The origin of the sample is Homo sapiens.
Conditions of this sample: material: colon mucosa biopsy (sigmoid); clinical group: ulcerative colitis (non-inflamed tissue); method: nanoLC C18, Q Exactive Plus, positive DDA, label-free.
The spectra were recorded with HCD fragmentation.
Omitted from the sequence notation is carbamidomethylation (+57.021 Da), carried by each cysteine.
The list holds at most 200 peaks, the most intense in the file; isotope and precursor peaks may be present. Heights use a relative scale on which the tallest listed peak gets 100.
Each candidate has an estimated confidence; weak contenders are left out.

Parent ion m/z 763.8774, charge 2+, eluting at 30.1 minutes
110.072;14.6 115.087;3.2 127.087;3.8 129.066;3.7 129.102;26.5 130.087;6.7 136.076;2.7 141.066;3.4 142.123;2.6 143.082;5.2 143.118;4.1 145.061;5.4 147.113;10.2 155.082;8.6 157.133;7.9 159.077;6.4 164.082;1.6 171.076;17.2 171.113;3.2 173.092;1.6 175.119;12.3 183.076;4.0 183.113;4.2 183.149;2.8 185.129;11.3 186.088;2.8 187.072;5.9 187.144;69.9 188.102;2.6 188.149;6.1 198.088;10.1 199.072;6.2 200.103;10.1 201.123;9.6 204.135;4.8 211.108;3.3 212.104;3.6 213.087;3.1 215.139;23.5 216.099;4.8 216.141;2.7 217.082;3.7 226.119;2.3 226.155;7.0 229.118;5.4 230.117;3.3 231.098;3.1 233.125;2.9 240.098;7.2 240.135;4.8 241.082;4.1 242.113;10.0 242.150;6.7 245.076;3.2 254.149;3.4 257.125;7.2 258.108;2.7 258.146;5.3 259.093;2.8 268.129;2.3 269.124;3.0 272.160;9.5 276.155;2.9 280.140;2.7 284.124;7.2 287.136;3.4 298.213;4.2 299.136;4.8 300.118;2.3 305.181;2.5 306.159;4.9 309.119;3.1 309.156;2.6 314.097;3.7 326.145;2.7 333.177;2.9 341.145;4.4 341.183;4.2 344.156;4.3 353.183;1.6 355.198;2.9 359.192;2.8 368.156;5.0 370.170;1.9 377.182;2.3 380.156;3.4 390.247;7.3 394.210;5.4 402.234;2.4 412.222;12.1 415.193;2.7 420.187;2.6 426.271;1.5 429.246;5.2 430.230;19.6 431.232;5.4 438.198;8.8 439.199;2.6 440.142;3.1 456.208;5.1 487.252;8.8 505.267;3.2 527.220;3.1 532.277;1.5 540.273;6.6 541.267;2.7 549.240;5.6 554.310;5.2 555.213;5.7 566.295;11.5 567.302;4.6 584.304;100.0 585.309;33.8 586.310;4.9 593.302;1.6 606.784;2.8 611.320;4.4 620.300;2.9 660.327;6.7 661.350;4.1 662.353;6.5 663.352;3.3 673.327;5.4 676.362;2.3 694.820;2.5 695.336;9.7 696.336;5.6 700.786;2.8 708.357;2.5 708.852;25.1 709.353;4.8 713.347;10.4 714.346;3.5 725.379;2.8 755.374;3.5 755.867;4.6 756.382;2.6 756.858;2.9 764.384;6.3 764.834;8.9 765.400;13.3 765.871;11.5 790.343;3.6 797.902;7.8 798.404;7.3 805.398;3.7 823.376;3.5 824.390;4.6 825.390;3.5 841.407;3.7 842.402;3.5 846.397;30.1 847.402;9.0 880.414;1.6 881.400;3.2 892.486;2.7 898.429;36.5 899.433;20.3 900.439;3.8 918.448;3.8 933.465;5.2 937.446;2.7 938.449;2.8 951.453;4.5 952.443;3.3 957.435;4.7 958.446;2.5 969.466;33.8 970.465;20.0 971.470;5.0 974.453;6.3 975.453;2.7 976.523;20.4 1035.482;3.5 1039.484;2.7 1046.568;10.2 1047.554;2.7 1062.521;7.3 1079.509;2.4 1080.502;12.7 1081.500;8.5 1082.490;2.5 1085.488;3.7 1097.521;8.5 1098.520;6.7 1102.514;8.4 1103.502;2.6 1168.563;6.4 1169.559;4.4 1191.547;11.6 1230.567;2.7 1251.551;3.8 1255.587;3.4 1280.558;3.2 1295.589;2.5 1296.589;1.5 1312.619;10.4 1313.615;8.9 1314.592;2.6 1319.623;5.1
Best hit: TLGSAQAGQEPGPGEK
Match confidence: 99%
Other possibilities: none close
Modified residues: none; Molecular formula: C63H103N19O25; Monoisotopic mass: 1525.7372 Da; Mass error: +2.0 ppm; Protein's organism: Homo sapiens; Neutral mass: 1525.740 Da; Order not fixed by the main ion series: T1-L2
Annotated peaks:
ion	m/z
int. PG-CO	127.087
int. AG	129.066
y1-H2O+	129.102
y1-NH3+	130.087
int. SA-H2O	141.066
int. LG-CO	143.118
int. GS	145.061
y1+	147.113
int. PG	155.082
int. SA	159.077
int. LG	171.113
int. GQ	186.088
int. GE	187.072
a2+	187.144
a2+ isotope	188.149
int. GSA-H2O	198.088
int. AQ	200.103
int. GPG	212.104
b2+	215.139
int. GSA	216.099
b2+ isotope	216.141
int. QE-H2O	240.098
b3-H2O+	254.149
int. QAG	257.125
int. QE	258.108
y2-H2O+	258.146
int. SAQ-H2O	269.124
b3+	272.160
y2+	276.155
int. EPG	284.124
int. SAQ	287.136
int. PGPG	309.156
y3+	333.177
int. GPGE	341.145
b4-H2O+	341.183
int. GSAQ	344.156
b4+	359.192
a5+	402.234
b5-H2O+	412.222
b5+	430.230
b5+ isotope	431.232
int. PGPGE	438.198
int. PGPGE isotope	439.199
y5+	487.252
b6-H2O+	540.273
b6-NH3+	541.267
y6-H2O+	566.295
y6-H2O+ isotope	567.302
y6+	584.304
y6+ isotope	585.309
y6+ 2nd isotope	586.310
b7-H2O+	611.320
y7-H2O+	695.336
y7-H2O+ isotope	696.336
y7+	713.347
y7+ isotope	714.346
y8+	841.407
y9-H2O+	880.414
y9-NH3+	881.400
y9+	898.429
y9+ isotope	899.433
y9+ 2nd isotope	900.439
y10-H2O+	951.453
y10-NH3+	952.443
y10+	969.466
y10+ isotope	970.465
y10+ 2nd isotope	971.470
b12-H2O+	1079.509
b12-NH3+	1080.502
b12-NH3+ isotope	1081.500
b12+	1097.521
b12+ isotope	1098.520
y12+	1168.563
y12+ isotope	1169.559
y13+	1255.587
y14-NH3+	1295.589
y14-NH3+ isotope	1296.589
y14+	1312.619
y14+ isotope	1313.615